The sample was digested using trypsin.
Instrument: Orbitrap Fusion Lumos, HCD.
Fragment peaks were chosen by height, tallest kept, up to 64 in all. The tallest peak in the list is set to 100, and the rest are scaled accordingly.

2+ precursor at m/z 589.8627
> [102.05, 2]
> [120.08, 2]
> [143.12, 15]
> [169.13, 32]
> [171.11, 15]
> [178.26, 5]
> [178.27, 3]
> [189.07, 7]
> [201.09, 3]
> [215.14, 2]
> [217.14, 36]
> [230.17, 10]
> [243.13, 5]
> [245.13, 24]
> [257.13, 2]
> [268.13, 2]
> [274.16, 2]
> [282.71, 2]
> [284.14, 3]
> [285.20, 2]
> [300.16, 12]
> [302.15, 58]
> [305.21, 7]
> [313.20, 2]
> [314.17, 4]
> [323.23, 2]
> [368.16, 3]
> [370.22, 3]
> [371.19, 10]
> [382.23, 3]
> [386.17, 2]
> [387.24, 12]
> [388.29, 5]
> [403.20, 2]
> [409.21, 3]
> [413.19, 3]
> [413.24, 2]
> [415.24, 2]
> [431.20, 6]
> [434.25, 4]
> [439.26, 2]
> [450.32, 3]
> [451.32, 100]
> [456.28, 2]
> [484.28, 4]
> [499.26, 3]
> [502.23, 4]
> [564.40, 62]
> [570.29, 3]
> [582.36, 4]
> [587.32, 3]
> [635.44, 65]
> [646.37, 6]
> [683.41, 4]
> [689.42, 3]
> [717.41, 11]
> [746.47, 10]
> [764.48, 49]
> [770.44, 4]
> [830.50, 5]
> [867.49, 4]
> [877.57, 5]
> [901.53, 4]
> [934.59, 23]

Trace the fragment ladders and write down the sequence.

Taking the precursor at m/z 589.8627 with its charge of 2+, we get a neutral mass of 1177.711 Da.

y ions in order from the C-terminus, measured from water plus a proton (19.018):
y1 451.32: +432.30 = K(+304.21)
y2 564.40: +113.08 = L/I
y3 635.44: +71.04 = A
y4 764.48: +129.04 = E
y5 877.57: +113.09 = L/I
y6 934.59: +57.02 = G
Delta mass, final y ion to intact peptide (MH+): 244.13 = maybe F + P, or L/I + M; order not shown

b series, read from the N-terminus, starting from a proton (1.007):
b2 245.13: +244.12 = maybe F + P, or L/I + M; order not shown
b3 302.15: +57.02 = G
b4 415.24: +113.09 = L/I

So far the sequence reads <244.12>GLEALK[TMTpro], with masses in place of the unread parts. Leu and Ile weigh the same, so both are written L.

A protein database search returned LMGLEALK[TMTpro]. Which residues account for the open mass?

LM weighs 244.125, for the gap of 244.12.
Whole peptide: calculated 1177.707 Da, measured 1177.711.

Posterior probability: 99%
Ion assignments: 102.05 = imm E; 143.12 = internal-GL-CO; 171.11 = internal-GL; 189.07 = internal-MG; 201.09 = internal-EA; 215.14 = internal-LE-CO; 217.14 = a2; 243.13 = internal-LE; 245.13 = b2; 274.16 = a3; 284.14 = b3-H2O; 300.16 = internal-GLE; 302.15 = b3; 305.21 = whole tag; 314.17 = internal-LEA; 371.19 = internal-GLEA; 387.24 = a4; 415.24 = b4; 431.20 = internal-MGLE; 451.32 = y1; 564.40 = y2; 635.44 = y3; 746.47 = y4-H2O; 764.48 = y4; 877.57 = y5; 934.59 = y6